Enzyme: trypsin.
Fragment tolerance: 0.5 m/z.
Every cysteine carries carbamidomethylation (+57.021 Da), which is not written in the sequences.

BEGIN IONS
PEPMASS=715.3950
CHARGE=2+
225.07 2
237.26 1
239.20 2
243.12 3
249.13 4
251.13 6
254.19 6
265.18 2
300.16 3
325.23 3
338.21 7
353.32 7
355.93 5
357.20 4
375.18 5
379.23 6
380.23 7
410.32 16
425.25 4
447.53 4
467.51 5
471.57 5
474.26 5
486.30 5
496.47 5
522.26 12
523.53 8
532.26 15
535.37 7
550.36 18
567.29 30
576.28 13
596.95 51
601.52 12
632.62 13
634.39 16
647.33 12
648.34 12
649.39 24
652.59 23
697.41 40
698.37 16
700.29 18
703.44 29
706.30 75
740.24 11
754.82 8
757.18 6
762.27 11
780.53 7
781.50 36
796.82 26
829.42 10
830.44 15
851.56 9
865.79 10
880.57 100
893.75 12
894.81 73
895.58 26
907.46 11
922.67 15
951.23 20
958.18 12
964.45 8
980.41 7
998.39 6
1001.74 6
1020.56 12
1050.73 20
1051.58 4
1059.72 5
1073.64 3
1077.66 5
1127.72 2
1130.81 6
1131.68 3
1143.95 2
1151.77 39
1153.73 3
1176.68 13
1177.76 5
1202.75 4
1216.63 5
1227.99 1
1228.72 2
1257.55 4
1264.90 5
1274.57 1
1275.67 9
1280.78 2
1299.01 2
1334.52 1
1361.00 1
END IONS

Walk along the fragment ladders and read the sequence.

Precursor record: m/z 715.3950 | charge 2+ | neutral mass 1428.775 Da.

Start at 19.018 (water plus a proton) and follow the y series from the C-terminus:
y? 254.19: +235.17 = a gap that this step does not resolve
y? 353.32: +99.13 = V
y? 410.32: +57.00 = G
y? 523.53: +113.21 = L/I
y? 652.59: +129.06 = E
y? 781.50: +128.91 = E
y? 880.57: +99.07 = V
y? 1050.73: +170.16 = possibly A + V, or G + L/I
y? 1151.77: +101.04 = T
End of the y ladder to MH+: 278.01 = possibly D + Y, or F + M, or M + M(+15.99)

b ions: N-terminus first, starting mass one proton (1.007):
b? 380.23: +379.22 = a gap that this step does not resolve
b? 550.36: +170.13 = possibly A + V, or G + L/I
b? 649.39: +99.03 = V
b? 907.46: +258.07 = tentatively E + E
b? 1020.56: +113.10 = L/I
b? 1077.66: +57.10 = G
b? 1176.68: +99.02 = V
b? 1275.67: +98.99 = V
How far from the last b ion to MH+ minus water? 136.10 = a gap that this step does not resolve

So far the sequence reads [278.01 Da]T[170.13 Da]VEELGVV[136.10 Da], with masses in place of the unread parts. Read L as L or I.

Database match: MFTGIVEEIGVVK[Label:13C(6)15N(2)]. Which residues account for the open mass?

MF weighs 278.109, for the gap of 278.01.
GI weighs 170.106, for the gap of 170.13.
K[Label:13C(6)15N(2)] weighs 136.109, for the gap of 136.10.
Total: 1428.778 Da calculated, 1428.775 Da from the precursor.

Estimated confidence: confident, 99%
Marked peaks:
* 254.19 = y2
* 353.32 = y3
* 410.32 = y4
* 523.53 = y5
* 652.59 = y6
* 781.50 = y7
* 880.57 = y8
* 1050.73 = y10
* 1151.77 = y11
* 380.23 = b3
* 550.36 = b5
* 649.39 = b6
* 907.46 = b8
* 1020.56 = b9
* 1077.66 = b10
* 1176.68 = b11
* 1275.67 = b12
* 237.26 = y2-17
* 634.39 = y6-18
* 1280.78 = y12-18
* 532.26 = b5-18
* 1059.72 = b10-18
* 251.13 = a2
* 522.26 = a5
* 706.30 = prec-18^2+
* 1051.58 = y10 isotope
* 1177.76 = b11 isotope